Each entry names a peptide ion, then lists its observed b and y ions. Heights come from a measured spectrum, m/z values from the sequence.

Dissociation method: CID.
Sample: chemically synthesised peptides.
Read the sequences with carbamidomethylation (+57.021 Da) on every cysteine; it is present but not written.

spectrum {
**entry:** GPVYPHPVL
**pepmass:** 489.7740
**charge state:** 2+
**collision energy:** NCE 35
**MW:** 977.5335
  Peak m/z  intensity        Ion
--------------------------------
   155.081         12       b(2)
   231.170          1       y(2)
   233.145          1     y(4)++
   254.150         23       b(3)
   281.671          1     y(5)++
   326.166          1     b(6)++
   328.223         20       y(3)
   363.203          1     y(6)++
   374.692          3     b(7)++
   412.737          5     y(7)++
   417.213         33       b(4)
   424.227         44     b(8)++
   461.263         11     y(8)++
   465.282         19       y(4)
   514.266          3       b(5)
   562.335        100       y(5)
   651.325         17       b(6)
   725.398         65       y(6)
   748.378          1       b(7)
   824.466         29       y(7)
   847.446          4       b(8)
   921.519          1       y(8)
}

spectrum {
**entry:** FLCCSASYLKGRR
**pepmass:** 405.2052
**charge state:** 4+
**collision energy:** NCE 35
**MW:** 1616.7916
  Peak m/z  intensity        Ion
--------------------------------
   130.085          3    y(3)+++
   166.114          1     y(2)++
   175.119          5       y(1)
   194.624          1     y(3)++
   210.478          1    y(5)+++
   258.672          5     y(4)++
   261.160         48       b(2)
   264.833          6    y(6)+++
   293.843         43    y(7)+++
   315.214         20     y(5)++
   317.523         21    y(8)+++
   331.220          2       y(2)
   346.533          9    y(9)+++
   388.242         21       y(3)
   396.746        100     y(6)++
   399.877          1   y(10)+++
   421.190         16       b(3)
   475.780         99     y(8)++
   516.336          5       y(4)
   519.296         40     y(9)++
   581.221         13       b(4)
   599.311         24    y(10)++
   629.421          1       y(5)
   644.297          1    b(11)++
   668.253         30       b(5)
   679.327          5    y(11)++
   722.347          1    b(12)++
   739.290          7       b(6)
   792.484          1       y(6)
   826.322          1       b(7)
   989.386          1       b(8)
  1102.470          1       b(9)
}

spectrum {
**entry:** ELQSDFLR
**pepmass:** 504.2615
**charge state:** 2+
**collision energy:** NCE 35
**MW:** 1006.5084
  Peak m/z  intensity        Ion
--------------------------------
   175.119         36       y(1)
   243.134          9       b(2)
   288.203         30       y(2)
   319.169          1     y(5)++
   371.193         12       b(3)
   383.198         25     y(6)++
   435.271         46       y(3)
   439.740          4     y(7)++
   458.225         10       b(4)
   550.298         33       y(4)
   573.251          3       b(5)
   637.330        100       y(5)
   720.320          3       b(6)
   765.389         22       y(6)
   833.404          5       b(7)
   878.473          3       y(7)
}

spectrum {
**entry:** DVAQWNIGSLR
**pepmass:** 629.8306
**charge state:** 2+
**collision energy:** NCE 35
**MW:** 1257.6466
  Peak m/z  intensity        Ion
--------------------------------
   215.103         17       b(2)
   273.174          1     y(5)++
   286.140         17       b(3)
   288.203          9       y(2)
   330.195          1     y(6)++
   375.235         36       y(3)
   414.198         23       b(4)
   423.235          1     y(7)++
   432.257         80       y(4)
   487.264         32     y(8)++
   522.783         90     y(9)++
   545.341         29       y(5)
   572.317          7    y(10)++
   600.278         32       b(5)
   659.383         61       y(6)
   714.321         11       b(6)
   827.405         37       b(7)
   845.463        100       y(7)
   884.426         17       b(8)
   971.458          4       b(9)
   973.521         22       y(8)
  1044.558         20       y(9)
  1084.542          5      b(10)
  1143.627          1      y(10)
}

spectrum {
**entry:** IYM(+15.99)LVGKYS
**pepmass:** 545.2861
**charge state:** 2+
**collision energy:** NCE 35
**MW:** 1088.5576
  Peak m/z  intensity        Ion
--------------------------------
   269.113         30       y(2)
   277.153         15     y(5)++
   277.155         15       b(2)
   333.695          1     y(6)++
   397.208         12       y(3)
   407.212         17     y(7)++
   411.233          6     b(7)++
   424.190         32       b(3)
   454.230        100       y(4)
   488.744         14     y(8)++
   492.765         60     b(8)++
   537.274         47       b(4)
   553.298         20       y(5)
   636.343         77       b(5)
   666.382         42       y(6)
   693.364         16       b(6)
   813.417         47       y(7)
   821.459         44       b(7)
   976.481          4       y(8)
   984.522         29       b(8)
}

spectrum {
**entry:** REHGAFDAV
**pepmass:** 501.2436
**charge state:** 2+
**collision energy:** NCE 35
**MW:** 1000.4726
  Peak m/z  intensity        Ion
--------------------------------
   189.123          3       y(2)
   240.619          1     b(4)++
   276.138          3     b(5)++
   286.151          3       b(2)
   304.150          1       y(3)
   349.672          6     b(6)++
   407.186         99     b(7)++
   423.193          7     y(8)++
   423.210          7       b(3)
   442.704        100     b(8)++
   451.219          6       y(4)
   480.231          3       b(4)
   522.256          1       y(5)
   551.268         10       b(5)
   579.277          1       y(6)
   698.337          7       b(6)
   716.336          2       y(7)
   813.364          7       b(7)
   845.379          1       y(8)
   884.401          3       b(8)
}

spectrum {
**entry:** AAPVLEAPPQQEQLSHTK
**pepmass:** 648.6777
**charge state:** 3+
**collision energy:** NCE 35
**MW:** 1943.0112
  Peak m/z  intensity        Ion
--------------------------------
   240.134          4       b(3)
   248.160          1       y(2)
   339.203         11       b(4)
   385.219          1       y(3)
   452.287         31       b(5)
   472.251          3       y(4)
   581.329         30       b(6)
   585.336          2       y(5)
   598.307         10    y(10)++
   646.833          1    y(11)++
   682.352         59    y(12)++
   713.394          1       y(6)
   746.873        100    y(13)++
   803.415         70    y(14)++
   842.437          2       y(7)
   852.949         18    y(15)++
   901.476         28    y(16)++
   970.495          1       y(8)
  1098.554          1       y(9)
  1195.607          1      y(10)
  1292.659          1      y(11)
  1363.696          1      y(12)
}

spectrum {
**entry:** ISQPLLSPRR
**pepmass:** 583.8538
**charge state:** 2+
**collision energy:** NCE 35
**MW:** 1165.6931
  Peak m/z  intensity        Ion
--------------------------------
   175.119         11       y(1)
   201.123          3       b(2)
   314.698          4     y(5)++
   329.182          2       b(3)
   331.220          2       y(2)
   371.240          3     y(6)++
   419.767        100     y(7)++
   426.235          4       b(4)
   428.273         15       y(3)
   483.796         21     y(8)++
   496.798          4     b(9)++
   515.305         26       y(4)
   527.312         27     y(9)++
   539.319         11       b(5)
   628.389         18       y(5)
   652.403          5       b(6)
   739.435          4       b(7)
   741.473          6       y(6)
   836.488          1       b(8)
   838.526         52       y(7)
   966.584          3       y(8)
   992.589         32       b(9)
  1053.616          1       y(9)
}

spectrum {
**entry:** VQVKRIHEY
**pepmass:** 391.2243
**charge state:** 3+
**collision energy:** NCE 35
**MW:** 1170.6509
  Peak m/z  intensity        Ion
--------------------------------
   182.081         13       y(1)
   224.595          1     y(3)++
   228.134         16       b(2)
   228.152         16     b(4)++
   281.137          1     y(4)++
   306.203          1     b(5)++
   311.124          3       y(2)
   327.203          2       b(3)
   359.188          3     y(5)++
   362.745          1     b(6)++
   423.235         11     y(6)++
   431.275         53     b(7)++
   448.183          1       y(3)
   455.298          1       b(4)
   472.769        100     y(7)++
   495.796         48     b(8)++
   536.799         60     y(8)++
   561.267          1       y(4)
   611.399          1       b(5)
   717.368          1       y(5)
   724.483          1       b(6)
   845.463          1       y(6)
   861.542          1       b(7)
   944.531          1       y(7)
}

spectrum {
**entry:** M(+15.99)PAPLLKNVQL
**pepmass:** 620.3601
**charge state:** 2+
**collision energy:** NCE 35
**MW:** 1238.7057
  Peak m/z  intensity        Ion
--------------------------------
   245.095         34       b(2)
   260.160          9       y(2)
   316.133         32       b(3)
   359.229          5       y(3)
   384.228          1     b(7)++
   414.271          1     y(7)++
   473.272          1       y(4)
   490.784          9     b(9)++
   498.316         55     y(9)++
   526.269         11       b(5)
   554.813         86    b(10)++
   601.367         10       y(5)
   639.353         17       b(6)
   714.451          4       y(6)
   767.448          7       b(7)
   827.535          6       y(7)
   881.491          2       b(8)
   924.588        100       y(8)
   980.560         36       b(9)
   995.625         17       y(9)
  1092.678          1      y(10)
  1108.618          1      b(10)
}

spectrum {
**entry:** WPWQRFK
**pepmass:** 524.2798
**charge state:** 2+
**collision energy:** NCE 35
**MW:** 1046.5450
  Peak m/z  intensity        Ion
--------------------------------
   284.139         12       b(2)
   294.181          8       y(2)
   382.714         53     y(5)++
   431.240        100     y(6)++
   450.282         94       y(3)
   451.227         25     b(6)++
   470.219         11       b(3)
   578.341         22       y(4)
   598.277          2       b(4)
   754.378          5       b(5)
   764.420         55       y(5)
   861.473         28       y(6)
   901.447          8       b(6)
}

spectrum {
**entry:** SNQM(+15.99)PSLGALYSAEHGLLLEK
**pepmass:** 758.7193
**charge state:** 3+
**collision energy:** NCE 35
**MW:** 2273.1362
  Peak m/z  intensity        Ion
--------------------------------
   276.155          1       y(2)
   308.207          1     y(5)++
   330.141          3       b(3)
   389.239          1       y(3)
   405.248          1     y(7)++
   469.769          1     y(8)++
   477.176          9       b(4)
   502.324          1       y(4)
   505.287          1     y(9)++
   548.803          1    y(10)++
   574.229          1       b(5)
   615.408          1       y(5)
   630.335          2    y(11)++
   661.261          1       b(6)
   672.429          3       y(6)
   686.877          3    y(12)++
   722.396          2    y(13)++
   750.906          7    y(14)++
   774.345          1       b(7)
   807.448          2    y(15)++
   809.488          1       y(7)
   830.375          1    b(16)++
   831.367          1       b(8)
   850.965          3    y(16)++
   899.491        100    y(17)++
   902.404          2       b(9)
   938.531          1       y(8)
   943.459          1    b(18)++
   973.009         35    y(18)++
  1015.488          1      b(10)
  1037.038          8    y(19)++
  1064.523          1    b(20)++
  1096.600          1      y(10)
  1178.551          1      b(11)
  1259.663          1      y(11)
  1265.583          1      b(12)
  1372.747          1      y(12)
  1443.784          1      y(13)
  1500.806          1      y(14)
  1772.827          1      b(17)
  1797.974          1      y(17)
}